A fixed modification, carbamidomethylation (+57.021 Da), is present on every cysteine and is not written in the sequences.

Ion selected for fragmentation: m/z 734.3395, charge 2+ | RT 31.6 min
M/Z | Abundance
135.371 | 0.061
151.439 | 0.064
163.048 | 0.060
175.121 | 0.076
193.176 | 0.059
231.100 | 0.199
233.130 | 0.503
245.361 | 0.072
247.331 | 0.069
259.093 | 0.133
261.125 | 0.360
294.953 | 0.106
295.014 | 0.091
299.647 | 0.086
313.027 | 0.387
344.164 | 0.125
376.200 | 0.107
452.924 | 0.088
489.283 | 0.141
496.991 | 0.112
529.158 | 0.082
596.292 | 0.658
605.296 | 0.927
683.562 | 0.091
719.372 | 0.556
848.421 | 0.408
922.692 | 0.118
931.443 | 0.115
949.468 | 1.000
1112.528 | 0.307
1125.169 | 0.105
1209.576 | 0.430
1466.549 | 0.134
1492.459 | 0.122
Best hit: EEPYTETELNSR - 0.99
Modifications: none
Chemical formula: C61H94N16O26
Theoretical neutral mass: 1466.6525 Da
Matched intensity: 74%
From protein: Probable guanine nucleotide exchange factor MCF2L2 (MCF2L2, Q86YR7)
Precursor neutral mass: 1466.664 Da
Peak identities: y1 +R 175.121; y3 +NS 376.200; y4 +L 489.283; y6 +TE 719.372; y7 +E 848.421; y8 +T 949.468; y9 +Y 1112.528; y10 +P 1209.576; y10++ 605.296; b2 +EE 259.093; y8-H2O 931.443; y10-H2O++ 596.292; a2 231.100; int(PY-CO) 233.130; int(PY) 261.125

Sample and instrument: The sample originates from Homo sapiens. Method used for fragmentation: HCD.